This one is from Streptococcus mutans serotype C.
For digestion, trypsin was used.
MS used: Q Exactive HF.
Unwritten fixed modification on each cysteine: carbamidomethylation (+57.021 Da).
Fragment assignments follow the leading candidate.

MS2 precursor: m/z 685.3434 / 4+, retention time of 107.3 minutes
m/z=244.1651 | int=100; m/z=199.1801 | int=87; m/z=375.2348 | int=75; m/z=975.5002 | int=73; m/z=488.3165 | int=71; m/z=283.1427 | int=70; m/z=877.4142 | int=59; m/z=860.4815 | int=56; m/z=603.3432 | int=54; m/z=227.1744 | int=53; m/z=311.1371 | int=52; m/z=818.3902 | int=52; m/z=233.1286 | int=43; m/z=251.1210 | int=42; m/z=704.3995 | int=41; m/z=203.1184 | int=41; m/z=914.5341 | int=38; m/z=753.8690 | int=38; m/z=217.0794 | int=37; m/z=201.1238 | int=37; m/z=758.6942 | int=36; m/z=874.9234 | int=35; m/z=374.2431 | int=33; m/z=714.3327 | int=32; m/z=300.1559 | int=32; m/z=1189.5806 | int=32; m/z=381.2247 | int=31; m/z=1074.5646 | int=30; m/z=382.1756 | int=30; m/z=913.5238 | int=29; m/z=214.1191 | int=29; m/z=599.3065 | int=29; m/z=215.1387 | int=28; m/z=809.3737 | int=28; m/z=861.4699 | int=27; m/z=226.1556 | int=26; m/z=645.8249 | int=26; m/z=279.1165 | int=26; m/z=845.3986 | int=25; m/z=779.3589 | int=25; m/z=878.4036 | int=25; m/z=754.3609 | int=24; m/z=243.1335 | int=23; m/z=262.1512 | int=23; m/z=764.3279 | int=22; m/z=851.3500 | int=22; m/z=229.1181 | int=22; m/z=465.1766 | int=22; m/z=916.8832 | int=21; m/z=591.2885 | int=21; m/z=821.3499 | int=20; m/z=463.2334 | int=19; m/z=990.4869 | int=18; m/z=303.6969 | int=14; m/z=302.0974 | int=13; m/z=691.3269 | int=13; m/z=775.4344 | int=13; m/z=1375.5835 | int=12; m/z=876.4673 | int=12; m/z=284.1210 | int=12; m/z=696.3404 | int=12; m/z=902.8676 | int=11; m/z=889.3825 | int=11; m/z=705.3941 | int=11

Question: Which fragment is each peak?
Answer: 244.17 is y2 +PK, 381.22 is y3 +H, 860.48 is y7, 975.50 is y8 +D, 1074.56 is y9 +V, 1189.58 is y10 +D, 645.82 is y11++ +T, 696.34 is y12++ +T, 753.87 is y13++ +D, 818.39 is y14++ +E, 874.92 is y15++ +L, 227.17 is b2 +II, 374.24 is b3 +F, 877.41 is b8, 990.49 is b9 +I, 226.16 is y2-H2O, 809.37 is y14-H2O++, 199.18 is a2, 300.16 is GEI internal, 302.10 is DGE internal, 463.23 is IFMA internal, 465.18 is FMAD internal

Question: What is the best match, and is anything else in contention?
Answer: IIFMADGEILEDTTDVDGFFKHPK - confident

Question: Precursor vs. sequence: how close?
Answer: From the calculated m/z, 685.3400, an error of +5.0 ppm follows.

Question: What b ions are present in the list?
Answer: b2, b3, b8 and b9.